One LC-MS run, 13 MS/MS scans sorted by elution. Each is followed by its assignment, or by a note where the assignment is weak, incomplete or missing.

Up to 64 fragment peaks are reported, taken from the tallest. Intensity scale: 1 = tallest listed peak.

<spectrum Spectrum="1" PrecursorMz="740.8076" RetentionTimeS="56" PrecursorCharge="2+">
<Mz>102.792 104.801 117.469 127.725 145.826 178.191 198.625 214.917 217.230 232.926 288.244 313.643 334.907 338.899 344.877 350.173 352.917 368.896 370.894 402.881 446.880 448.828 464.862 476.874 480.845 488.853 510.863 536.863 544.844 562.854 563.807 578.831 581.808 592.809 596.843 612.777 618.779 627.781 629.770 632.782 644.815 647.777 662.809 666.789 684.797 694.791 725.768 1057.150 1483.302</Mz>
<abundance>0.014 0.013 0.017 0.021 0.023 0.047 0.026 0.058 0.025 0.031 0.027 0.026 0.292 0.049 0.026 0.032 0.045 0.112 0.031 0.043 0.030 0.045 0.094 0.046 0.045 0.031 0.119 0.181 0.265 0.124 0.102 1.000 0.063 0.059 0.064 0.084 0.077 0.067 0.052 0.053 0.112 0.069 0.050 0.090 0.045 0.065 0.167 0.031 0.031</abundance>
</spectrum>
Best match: no confident match

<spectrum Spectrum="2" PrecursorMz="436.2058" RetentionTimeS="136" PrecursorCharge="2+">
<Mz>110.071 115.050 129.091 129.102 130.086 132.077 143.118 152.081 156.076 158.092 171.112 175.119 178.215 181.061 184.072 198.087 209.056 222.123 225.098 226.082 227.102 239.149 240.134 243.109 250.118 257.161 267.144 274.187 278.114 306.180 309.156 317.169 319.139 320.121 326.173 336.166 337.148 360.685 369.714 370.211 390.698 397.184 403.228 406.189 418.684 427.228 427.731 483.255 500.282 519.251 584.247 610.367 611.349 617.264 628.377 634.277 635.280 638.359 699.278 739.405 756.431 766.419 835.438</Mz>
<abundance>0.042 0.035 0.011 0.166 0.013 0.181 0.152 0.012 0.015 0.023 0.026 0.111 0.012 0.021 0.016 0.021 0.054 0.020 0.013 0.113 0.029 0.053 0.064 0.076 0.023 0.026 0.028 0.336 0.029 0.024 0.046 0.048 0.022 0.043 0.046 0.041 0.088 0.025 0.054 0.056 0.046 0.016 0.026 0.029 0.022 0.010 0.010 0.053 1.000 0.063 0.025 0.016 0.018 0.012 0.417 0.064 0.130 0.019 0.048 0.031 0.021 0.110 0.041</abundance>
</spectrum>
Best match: none found

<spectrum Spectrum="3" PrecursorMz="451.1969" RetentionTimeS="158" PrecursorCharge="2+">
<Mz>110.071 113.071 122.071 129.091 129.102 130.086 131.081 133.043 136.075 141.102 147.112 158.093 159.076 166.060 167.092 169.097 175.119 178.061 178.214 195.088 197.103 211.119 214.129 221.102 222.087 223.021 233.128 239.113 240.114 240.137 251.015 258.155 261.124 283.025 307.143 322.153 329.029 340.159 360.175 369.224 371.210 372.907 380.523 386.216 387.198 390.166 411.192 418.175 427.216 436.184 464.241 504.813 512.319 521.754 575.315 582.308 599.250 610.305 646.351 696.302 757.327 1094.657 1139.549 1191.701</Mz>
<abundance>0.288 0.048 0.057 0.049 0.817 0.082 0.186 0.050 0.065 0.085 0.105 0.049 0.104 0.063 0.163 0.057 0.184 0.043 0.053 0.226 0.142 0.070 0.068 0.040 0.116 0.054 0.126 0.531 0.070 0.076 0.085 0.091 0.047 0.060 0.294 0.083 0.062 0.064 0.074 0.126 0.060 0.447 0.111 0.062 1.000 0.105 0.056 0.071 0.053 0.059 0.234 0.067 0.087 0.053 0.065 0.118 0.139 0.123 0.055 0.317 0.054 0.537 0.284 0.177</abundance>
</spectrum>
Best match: not identified

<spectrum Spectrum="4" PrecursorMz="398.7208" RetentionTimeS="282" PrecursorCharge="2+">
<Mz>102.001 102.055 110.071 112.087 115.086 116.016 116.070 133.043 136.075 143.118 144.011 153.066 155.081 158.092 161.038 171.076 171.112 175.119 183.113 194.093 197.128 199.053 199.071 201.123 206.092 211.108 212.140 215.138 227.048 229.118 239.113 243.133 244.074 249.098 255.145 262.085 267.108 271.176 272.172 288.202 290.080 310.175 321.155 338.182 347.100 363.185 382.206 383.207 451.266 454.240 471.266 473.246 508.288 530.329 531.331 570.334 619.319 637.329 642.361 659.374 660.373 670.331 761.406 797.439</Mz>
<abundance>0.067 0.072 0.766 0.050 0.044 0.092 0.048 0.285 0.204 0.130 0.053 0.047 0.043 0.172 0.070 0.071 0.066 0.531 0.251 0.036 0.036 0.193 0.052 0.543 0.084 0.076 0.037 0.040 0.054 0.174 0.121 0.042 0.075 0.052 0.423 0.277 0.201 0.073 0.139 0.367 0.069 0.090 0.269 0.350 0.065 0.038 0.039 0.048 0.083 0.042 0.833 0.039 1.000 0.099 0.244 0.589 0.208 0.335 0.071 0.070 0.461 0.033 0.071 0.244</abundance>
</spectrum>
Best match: none found

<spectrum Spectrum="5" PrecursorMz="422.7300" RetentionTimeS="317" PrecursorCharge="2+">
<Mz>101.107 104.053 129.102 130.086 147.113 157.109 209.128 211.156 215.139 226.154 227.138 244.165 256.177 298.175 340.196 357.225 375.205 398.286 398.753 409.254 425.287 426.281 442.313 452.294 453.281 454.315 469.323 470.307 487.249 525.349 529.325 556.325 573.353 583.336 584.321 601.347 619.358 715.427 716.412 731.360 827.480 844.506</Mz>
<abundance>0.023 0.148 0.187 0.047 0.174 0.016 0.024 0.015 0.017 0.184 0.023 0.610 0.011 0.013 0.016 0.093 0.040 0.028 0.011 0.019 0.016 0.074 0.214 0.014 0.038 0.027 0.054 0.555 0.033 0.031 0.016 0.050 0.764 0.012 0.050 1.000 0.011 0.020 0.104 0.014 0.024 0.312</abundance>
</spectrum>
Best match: KQTENPK
Confidence in the match: 25%
Also possible: EFPLNPK (10%)
Fragment ions (best match): y2 = 244.165, y1-H2O = 129.102, y2-H2O = 226.154, y1 = 147.113, y1-NH3 = 130.086, b4 = 487.249, y2-NH3 = 227.138, a1 = 101.107, b3-H2O = 340.196

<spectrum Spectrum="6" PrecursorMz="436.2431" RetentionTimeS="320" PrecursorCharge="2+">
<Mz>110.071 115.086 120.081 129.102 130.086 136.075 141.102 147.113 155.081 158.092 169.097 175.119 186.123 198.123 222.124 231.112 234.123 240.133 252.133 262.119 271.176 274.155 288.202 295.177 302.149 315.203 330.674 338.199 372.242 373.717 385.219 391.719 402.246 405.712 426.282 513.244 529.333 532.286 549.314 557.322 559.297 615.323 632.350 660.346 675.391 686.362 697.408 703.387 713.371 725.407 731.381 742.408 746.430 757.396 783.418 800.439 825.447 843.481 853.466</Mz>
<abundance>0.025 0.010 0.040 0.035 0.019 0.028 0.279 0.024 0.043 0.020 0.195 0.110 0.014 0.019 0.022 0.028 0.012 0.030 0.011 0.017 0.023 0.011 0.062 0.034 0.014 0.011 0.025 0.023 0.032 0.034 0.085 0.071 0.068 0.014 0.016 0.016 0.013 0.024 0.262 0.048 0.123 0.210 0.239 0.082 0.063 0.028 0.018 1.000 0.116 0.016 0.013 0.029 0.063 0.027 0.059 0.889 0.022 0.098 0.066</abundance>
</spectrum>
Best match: no peptide assigned

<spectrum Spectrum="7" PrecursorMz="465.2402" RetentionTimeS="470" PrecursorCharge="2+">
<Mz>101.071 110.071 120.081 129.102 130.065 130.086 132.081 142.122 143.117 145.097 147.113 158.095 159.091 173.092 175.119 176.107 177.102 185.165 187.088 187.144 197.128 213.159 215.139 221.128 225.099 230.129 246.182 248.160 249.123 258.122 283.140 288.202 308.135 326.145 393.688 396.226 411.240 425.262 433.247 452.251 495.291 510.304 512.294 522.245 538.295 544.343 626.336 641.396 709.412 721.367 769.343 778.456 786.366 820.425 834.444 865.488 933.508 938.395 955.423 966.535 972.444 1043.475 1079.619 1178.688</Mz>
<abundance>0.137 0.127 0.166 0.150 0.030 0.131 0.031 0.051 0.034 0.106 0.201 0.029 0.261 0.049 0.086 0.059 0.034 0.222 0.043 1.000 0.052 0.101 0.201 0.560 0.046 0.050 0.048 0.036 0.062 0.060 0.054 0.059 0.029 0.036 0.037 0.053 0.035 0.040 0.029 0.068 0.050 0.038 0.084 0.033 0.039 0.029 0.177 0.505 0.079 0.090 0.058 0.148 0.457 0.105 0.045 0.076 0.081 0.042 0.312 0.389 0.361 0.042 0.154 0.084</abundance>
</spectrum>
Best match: no peptide assigned

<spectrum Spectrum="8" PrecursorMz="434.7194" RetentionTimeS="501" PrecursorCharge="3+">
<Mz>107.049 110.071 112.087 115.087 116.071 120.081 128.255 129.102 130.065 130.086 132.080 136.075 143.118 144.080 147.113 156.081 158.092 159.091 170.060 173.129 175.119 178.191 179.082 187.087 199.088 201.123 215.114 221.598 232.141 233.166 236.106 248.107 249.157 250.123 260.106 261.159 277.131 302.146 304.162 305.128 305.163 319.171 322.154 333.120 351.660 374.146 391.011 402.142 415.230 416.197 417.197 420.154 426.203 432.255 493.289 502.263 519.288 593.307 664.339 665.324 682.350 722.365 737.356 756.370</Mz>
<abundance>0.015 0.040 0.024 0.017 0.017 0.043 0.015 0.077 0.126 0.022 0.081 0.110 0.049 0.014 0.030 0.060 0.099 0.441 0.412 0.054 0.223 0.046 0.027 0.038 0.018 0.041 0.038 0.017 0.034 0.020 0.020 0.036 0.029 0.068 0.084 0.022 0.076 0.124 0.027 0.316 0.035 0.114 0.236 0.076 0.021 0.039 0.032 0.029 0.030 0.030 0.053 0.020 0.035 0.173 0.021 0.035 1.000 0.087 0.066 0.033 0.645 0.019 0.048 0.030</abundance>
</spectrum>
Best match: no peptide assigned

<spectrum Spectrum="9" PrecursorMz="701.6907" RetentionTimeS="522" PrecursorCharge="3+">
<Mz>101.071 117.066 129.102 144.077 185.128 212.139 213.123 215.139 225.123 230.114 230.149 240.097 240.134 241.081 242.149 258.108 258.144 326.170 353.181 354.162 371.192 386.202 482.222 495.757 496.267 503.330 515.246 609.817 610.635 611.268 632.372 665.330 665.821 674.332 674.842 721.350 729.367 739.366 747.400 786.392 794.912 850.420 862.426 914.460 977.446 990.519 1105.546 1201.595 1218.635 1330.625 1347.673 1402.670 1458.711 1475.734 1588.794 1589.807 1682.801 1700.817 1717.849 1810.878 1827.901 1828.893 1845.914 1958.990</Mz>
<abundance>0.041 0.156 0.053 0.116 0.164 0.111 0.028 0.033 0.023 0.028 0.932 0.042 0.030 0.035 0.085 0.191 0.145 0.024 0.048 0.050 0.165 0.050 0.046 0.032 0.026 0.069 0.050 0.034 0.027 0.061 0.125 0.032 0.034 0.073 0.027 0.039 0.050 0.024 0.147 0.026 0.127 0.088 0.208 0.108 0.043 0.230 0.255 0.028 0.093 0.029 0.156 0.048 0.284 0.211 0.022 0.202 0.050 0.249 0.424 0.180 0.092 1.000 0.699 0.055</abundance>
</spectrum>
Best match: unassigned

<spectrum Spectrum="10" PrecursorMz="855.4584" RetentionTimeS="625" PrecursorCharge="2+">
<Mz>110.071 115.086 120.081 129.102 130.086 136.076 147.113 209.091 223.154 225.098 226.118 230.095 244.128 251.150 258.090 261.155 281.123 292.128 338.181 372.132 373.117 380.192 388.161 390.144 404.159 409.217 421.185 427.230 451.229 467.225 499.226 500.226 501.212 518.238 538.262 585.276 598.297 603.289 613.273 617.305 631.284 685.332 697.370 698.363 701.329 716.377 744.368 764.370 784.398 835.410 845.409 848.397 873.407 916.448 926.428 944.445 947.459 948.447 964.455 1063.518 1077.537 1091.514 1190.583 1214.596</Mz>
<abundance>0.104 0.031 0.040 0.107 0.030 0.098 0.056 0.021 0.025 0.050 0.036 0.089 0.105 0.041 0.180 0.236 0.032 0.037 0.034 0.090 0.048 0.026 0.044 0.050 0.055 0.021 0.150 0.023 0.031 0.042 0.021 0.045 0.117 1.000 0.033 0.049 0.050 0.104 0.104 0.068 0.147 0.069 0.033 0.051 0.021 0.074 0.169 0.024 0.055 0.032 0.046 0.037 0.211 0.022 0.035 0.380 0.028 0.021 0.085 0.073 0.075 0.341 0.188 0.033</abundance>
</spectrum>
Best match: unidentified
Seems to contain ions of: SGVYSHLEAFVPC(cam)NK (2+), giving y1 = 147.113, b3 = 244.128, y2 = 261.155, y3 = 421.185, y4 = 518.238, y5 = 617.305, b6 = 631.284, b7 = 744.368, y7 = 835.410, b8 = 873.407, b9 = 944.445, y8 = 964.455, y9 = 1077.537, b10 = 1091.514, b11 = 1190.583, y10 = 1214.596

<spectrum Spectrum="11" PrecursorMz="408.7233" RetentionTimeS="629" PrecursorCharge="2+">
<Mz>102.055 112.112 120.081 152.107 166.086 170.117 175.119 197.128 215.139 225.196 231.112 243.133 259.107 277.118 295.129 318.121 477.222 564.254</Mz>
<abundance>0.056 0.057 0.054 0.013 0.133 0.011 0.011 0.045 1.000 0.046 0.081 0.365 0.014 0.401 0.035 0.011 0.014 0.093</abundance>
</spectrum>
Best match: none found

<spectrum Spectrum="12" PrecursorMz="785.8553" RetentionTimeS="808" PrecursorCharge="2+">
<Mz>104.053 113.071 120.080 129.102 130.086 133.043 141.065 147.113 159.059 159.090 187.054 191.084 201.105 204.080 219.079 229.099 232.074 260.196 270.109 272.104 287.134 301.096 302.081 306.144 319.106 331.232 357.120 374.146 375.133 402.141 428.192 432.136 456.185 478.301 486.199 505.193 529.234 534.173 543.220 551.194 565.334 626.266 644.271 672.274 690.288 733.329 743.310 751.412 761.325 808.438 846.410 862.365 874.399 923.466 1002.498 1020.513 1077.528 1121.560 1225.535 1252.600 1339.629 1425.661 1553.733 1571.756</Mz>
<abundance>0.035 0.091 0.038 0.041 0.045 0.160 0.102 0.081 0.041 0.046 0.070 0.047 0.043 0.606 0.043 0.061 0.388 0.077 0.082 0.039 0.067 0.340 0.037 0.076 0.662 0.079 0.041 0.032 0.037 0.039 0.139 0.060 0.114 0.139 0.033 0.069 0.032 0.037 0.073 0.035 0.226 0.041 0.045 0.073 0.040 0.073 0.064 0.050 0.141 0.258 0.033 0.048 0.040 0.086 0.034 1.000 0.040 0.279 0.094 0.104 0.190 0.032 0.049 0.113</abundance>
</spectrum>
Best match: unassigned

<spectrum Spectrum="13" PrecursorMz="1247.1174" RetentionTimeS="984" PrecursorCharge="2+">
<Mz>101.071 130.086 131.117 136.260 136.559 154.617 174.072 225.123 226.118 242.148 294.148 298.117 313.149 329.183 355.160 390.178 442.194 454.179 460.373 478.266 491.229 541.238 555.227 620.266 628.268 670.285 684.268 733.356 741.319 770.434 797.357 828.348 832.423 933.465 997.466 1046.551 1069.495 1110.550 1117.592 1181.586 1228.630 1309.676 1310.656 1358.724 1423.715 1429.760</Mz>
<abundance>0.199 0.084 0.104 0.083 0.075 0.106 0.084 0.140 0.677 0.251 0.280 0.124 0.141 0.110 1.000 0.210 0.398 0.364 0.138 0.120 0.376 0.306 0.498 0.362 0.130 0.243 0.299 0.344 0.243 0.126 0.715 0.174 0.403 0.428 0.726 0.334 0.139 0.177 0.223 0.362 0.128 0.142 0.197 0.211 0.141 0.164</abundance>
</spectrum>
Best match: unknown

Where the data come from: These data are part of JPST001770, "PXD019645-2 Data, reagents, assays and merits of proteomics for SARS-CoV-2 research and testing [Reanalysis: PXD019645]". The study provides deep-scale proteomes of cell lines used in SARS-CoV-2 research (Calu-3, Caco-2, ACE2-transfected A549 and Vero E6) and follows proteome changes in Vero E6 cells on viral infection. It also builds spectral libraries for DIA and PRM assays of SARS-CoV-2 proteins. The protease used was trypsin. Data acquired on Orbitrap Fusion Lumos.